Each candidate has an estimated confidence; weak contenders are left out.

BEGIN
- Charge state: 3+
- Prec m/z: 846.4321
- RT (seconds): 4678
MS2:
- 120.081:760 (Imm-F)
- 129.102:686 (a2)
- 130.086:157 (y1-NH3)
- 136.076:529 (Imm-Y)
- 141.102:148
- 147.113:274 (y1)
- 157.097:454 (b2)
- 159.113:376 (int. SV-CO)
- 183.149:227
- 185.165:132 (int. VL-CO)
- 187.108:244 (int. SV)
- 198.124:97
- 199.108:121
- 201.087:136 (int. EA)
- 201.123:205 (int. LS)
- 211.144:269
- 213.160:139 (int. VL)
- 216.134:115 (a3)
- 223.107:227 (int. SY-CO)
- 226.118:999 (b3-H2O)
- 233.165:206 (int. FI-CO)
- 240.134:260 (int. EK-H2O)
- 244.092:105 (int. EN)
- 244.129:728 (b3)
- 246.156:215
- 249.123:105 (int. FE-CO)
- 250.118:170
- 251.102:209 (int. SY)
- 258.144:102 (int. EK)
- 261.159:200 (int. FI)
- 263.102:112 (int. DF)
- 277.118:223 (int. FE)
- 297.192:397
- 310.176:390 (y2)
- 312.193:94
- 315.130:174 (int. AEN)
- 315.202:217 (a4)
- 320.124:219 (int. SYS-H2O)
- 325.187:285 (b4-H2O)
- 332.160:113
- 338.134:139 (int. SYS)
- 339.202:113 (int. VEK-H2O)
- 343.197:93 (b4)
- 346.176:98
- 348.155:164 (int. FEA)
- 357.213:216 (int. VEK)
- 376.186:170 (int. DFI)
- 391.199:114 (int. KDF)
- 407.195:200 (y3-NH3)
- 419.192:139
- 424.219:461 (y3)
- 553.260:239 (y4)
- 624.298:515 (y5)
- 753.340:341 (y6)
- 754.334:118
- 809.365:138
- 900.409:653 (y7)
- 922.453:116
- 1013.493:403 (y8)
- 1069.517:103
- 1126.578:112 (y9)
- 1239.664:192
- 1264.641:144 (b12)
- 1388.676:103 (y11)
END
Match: VGSVLSYSVEKDFIIFEAENYK (very strong, 99%)
Calculated mass: 2536.2737 Da; Precursor mass error: +0.3 ppm; Matched intensity: 83%; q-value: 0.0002; From protein: Serine protease (TDE_1728, Q73LY4); Organism: Treponema denticola; Neutral mass: 2536.274 Da

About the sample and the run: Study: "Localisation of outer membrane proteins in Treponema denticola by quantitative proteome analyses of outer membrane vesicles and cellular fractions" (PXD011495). organism=Treponema denticola ATCC 35405. Conditions of this sample: strain: ATCC 35405. The sample was digested using trypsin. Tandem mass spectra were obtained on Q Exactive.